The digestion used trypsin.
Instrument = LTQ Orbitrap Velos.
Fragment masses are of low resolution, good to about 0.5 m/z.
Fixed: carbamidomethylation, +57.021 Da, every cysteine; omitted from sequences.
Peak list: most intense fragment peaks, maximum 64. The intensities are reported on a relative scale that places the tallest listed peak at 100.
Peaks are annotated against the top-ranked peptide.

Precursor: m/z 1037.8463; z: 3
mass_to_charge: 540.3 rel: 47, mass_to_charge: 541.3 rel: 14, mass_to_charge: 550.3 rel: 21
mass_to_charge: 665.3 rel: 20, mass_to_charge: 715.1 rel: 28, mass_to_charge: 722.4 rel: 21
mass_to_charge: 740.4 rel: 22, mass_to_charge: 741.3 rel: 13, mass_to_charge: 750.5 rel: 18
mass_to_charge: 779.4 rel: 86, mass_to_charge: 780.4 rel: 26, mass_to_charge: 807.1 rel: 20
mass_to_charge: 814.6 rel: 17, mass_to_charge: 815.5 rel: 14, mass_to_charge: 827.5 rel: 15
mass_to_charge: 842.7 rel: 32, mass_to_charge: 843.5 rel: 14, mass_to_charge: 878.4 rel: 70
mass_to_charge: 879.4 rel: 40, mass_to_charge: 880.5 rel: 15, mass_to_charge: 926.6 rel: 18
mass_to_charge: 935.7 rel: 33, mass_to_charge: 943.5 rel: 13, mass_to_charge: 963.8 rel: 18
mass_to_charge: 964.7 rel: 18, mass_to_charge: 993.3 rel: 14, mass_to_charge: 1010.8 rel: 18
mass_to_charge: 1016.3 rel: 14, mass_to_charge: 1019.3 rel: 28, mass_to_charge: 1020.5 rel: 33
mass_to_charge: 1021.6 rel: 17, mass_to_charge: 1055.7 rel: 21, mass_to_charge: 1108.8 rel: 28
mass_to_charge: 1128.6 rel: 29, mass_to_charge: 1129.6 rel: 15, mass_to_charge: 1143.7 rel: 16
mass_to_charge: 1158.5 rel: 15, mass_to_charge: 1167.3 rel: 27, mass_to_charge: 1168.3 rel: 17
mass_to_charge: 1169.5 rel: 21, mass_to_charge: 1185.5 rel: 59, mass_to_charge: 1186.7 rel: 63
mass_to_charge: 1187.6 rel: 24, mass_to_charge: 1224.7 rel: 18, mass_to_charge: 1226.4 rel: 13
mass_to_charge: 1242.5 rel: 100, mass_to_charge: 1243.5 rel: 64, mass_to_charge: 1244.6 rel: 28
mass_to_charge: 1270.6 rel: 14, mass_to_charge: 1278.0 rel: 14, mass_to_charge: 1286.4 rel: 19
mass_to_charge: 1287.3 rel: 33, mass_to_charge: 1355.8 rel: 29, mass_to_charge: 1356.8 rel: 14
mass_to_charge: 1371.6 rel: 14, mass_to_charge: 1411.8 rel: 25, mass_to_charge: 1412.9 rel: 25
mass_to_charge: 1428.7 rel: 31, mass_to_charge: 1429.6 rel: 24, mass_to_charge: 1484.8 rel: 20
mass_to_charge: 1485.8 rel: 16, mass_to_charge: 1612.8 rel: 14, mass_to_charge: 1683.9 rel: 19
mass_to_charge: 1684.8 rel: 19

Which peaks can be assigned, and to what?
{"y4": 550.3, "y5": 665.3, "y6": 779.4, "y7": 878.4, "y9": 1128.6, "y10": 1185.5, "y11": 1242.5, "y12": 1428.7, "y13(2+)": 750.5, "y15(2+)": 814.6, "y22(2+)": 1186.7, "b6": 540.3, "b8": 740.4, "b9": 827.5, "b11": 1055.7, "b12": 1169.5, "b13": 1270.6, "b14": 1371.6, "b15": 1484.8, "b17": 1612.8, "b17(2+)": 807.1, "b18": 1683.9, "b18(2+)": 842.7, "b19(2+)": 935.7, "b24(2+)": 1167.3, "b28(2+)": 1411.8, "b8-18": 722.4, "b19-18(2+)": 926.6, "b23-18(2+)": 1108.8, "b6 13C": 541.3, "b8 13C": 741.3, "y6 13C": 780.4, "y7 13C": 879.4, "y9 13C": 1129.6, "y11 13C": 1243.5, "y12 13C": 1429.6, "b15 13C": 1485.8, "b18 13C": 1684.8}

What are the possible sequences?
{"AQALGVSISDINTTLGAAWGGSYVNDFIDR": "firm, 99%"}